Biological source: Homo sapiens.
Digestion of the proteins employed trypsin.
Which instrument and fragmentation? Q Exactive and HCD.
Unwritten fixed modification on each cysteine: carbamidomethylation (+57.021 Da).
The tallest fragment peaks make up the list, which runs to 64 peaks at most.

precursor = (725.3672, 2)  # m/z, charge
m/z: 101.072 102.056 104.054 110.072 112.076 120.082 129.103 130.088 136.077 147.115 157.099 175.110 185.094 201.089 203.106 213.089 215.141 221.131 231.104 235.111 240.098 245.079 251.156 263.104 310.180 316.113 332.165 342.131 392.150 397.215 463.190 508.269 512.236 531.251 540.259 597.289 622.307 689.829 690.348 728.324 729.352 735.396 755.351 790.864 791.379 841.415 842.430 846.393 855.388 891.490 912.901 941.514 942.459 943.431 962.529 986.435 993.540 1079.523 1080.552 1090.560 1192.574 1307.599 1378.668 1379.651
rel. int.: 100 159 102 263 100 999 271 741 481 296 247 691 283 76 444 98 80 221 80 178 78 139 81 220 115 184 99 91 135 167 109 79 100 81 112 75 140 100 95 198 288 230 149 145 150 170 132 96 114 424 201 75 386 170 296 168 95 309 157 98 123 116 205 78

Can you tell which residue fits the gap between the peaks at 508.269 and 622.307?
Difference 114.038, in line with asparagine (N) (residue mass 114.043).

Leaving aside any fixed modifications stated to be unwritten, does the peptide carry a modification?
None to report.

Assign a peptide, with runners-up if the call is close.
ETEQAGVLNWFR
How sure: 0.99

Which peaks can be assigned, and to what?
y3 (508.269), y4 (622.307), y5 (735.396), y7 (891.490), y8 (962.529), b9 (942.459), b2-H2O (213.089), b3-H2O (342.131), a1 (102.056), a2 (203.106), imm. Q (101.072), imm. F (120.082)